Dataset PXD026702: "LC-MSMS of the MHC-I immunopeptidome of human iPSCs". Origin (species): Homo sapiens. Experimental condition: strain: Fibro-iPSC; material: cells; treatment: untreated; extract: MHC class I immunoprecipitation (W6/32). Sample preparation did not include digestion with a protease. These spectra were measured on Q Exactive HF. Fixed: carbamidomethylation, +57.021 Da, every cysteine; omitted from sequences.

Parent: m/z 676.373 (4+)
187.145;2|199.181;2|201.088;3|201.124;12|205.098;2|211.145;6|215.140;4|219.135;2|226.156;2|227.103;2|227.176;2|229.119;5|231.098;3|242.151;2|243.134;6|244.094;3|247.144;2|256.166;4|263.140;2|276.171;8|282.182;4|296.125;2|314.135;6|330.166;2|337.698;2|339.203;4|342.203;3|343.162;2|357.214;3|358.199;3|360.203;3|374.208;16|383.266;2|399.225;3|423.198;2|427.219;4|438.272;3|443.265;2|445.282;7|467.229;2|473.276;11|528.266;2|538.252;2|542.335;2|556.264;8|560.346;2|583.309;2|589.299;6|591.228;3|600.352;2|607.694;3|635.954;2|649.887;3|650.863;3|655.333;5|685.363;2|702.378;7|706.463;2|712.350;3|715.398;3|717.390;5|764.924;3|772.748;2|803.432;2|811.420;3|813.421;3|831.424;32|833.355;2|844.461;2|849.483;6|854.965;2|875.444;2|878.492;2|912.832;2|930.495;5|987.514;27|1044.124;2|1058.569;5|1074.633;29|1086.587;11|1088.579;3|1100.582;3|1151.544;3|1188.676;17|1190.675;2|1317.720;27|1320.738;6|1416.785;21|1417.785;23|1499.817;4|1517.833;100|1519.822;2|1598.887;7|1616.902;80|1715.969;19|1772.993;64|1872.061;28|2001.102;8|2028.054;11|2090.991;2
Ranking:
1. FKPSEIEVGVVTVENPKFRILTEA [99%]
Monoisotopic mass: 2701.4691 Da
Intensity explained: 77%
Bonds covered: 13 of 23
Organism: Homo sapiens
Observed mass: 2701.463 Da
Order not fixed by the main ion series: F1-K2, P3-E5, P16-K17, F18-A24
Peaks accounted for:
* 187.145 = internal LT-CO
* 199.181 = internal IL-CO
* 201.088 = y2-H2O
* 201.124 = internal VT
* 215.140 = internal LT
* 226.156 = internal KP
* 227.176 = internal IL
* 229.119 = internal EV
* 231.098 = internal TE
* 243.134 = internal EI
* 244.094 = internal EN
* 256.166 = internal VGV
* 276.171 = b2
* 296.125 = internal PSE-H2O
* 314.135 = internal PSE
* 330.166 = internal SEI
* 342.203 = internal IEV
* 343.162 = internal VEN
* 357.214 = internal GVVT
* 399.225 = internal IEVG
* 427.219 = internal PSEI
* 556.264 = internal PSEIE
* 589.299 = b5
* 655.333 = internal PSEIEV
* 685.363 = b6-NH3
* 702.378 = b6
* 803.432 = a7
* 813.421 = b7-H2O
* 831.424 = b7
* 849.483 = y7
* 878.492 = y16-NH3++
* 930.495 = b8
* 987.514 = b9
* 1074.633 = y9
* 1086.587 = b10
* 1188.676 = y10
* 1317.720 = y11
* 1416.785 = y12
* 1417.785 = y12 13C
* 1499.817 = y13-H2O
* 1517.833 = y13
* 1598.887 = y14-H2O
* 1616.902 = y14
* 1715.969 = y15
* 1772.993 = y16
* 1872.061 = y17